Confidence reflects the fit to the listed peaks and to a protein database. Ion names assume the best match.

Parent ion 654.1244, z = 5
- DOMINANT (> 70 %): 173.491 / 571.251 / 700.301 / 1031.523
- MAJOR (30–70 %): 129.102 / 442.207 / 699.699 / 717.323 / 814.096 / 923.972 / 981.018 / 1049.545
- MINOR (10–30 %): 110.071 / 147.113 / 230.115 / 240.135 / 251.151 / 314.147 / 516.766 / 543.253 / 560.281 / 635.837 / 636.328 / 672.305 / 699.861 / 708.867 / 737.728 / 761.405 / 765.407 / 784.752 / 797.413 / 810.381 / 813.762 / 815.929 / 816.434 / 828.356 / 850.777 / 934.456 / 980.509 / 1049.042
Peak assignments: 147.113 -> y1 +K | 797.413 -> y7 | 1031.523 -> y9 +PH | 708.867 -> y12^2+ +EQK | 765.407 -> y13^2+ +L | 815.929 -> y14^2+ +T | 923.972 -> y16^2+ +SE | 980.509 -> y17^2+ +I | 1049.042 -> y18^2+ +H | 699.699 -> y18^3+ | 784.752 -> y21^3+ +AAI | 813.762 -> y22^3+ +S | 314.147 -> b2 +(fo)-ER | 442.207 -> b3 +Q | 571.251 -> b4 +E | 700.301 -> b5 +E | 828.356 -> b6 +Q | 129.102 -> y1-H2O | 635.837 -> y11-NH3^2+ | 699.861 -> y12-H2O^2+ | 810.381 -> b14-NH3^2+ | 543.253 -> a4 | 230.115 -> SAA internal | 251.151 -> IH internal | 110.071 -> imm H | 814.096 -> y22^3+ iso1 | 816.434 -> y14^2+ iso1 | 981.018 -> y17^2+ iso1 | 1049.545 -> y18^2+ iso1
Possible sequences:
1. (fo)-ERQEEQSAAIHISETLEQKPHFESSTVK (confidence 90%)
Modified residues: formylation on the N-terminus
Theoretical neutral mass: 3265.5851 Da
Mass error: +0.2 ppm
Bonds covered: 15 of 27
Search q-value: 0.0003
Source protein: Band 4.1-like protein 3 (EPB41L3, Q9Y2J2)
Organism: Homo sapiens
Observed mass: 3265.586 Da
Residues whose order the peaks leave open: E1-R2, A8-I10, S13-E14, E17-K19, P20-H21, F22-V27

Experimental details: The sample is from Homo sapiens. Recorded for this sample: material: immortalized podocytes, streptavidin pulldown; treatment: BioID bait Rac1; genotype: wild type. Proteolysis was carried out with trypsin. MS/MS acquired on Orbitrap Fusion.